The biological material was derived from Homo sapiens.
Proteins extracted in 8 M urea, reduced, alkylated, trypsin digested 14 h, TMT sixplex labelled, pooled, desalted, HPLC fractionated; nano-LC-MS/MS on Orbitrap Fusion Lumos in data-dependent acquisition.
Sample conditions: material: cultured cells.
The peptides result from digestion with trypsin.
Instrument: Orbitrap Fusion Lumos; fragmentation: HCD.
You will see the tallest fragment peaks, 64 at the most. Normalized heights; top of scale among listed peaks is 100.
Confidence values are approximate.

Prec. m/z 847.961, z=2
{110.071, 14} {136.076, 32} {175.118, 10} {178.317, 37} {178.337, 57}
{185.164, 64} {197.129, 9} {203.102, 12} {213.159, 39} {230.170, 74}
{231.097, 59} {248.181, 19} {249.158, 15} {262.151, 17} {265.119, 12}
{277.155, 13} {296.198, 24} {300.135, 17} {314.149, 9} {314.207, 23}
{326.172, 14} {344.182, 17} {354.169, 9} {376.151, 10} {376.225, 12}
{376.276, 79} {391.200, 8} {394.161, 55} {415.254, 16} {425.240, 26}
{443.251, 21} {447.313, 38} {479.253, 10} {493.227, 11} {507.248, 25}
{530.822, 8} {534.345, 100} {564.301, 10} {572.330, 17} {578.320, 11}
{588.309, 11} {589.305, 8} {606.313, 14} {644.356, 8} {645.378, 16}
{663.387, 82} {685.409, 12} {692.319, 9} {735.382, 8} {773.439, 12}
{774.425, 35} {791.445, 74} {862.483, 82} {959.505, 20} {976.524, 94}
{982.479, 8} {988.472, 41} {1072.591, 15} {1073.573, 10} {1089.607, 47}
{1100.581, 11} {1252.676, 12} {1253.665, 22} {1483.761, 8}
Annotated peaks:
376.276: y1 +K(+229.16)
447.313: y2 +A
534.345: y3 +S
663.387: y4 +E
791.445: y5 +Q
862.483: y6 +A
976.524: y7 +N
1089.607: y8 +L
1252.676: y9 +Y
213.159: b2 +VI
314.207: b3 +T
443.251: b4 +E
606.313: b5 +Y
645.378: y4-H2O
773.439: y5-H2O
774.425: y5-NH3
959.505: y7-NH3
1072.591: y8-NH3
296.198: b3-H2O
425.240: b4-H2O
185.164: a2
415.254: a4
578.320: a5
203.102: int. TE-CO
231.097: int. TE
249.158: int. YL-CO
277.155: int. YL
326.172: int. ITE-H2O
344.182: int. ITE
376.151: int. TEY-H2O
391.200: int. YLN
394.161: int. TEY
507.248: int. ITEY
136.076: imm(Y)
230.170: cleaved tag
Potential peptides:
- VITEYLNAQESAK(+229.16): 99%
Calculated mass: 1693.9090 Da
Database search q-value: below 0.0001
From protein: Staphylococcal nuclease domain-containing protein 1 (SND1, Q7KZF4)
Location: 874-886
Species: Homo sapiens
Order not fixed by the main ion series: V1-I2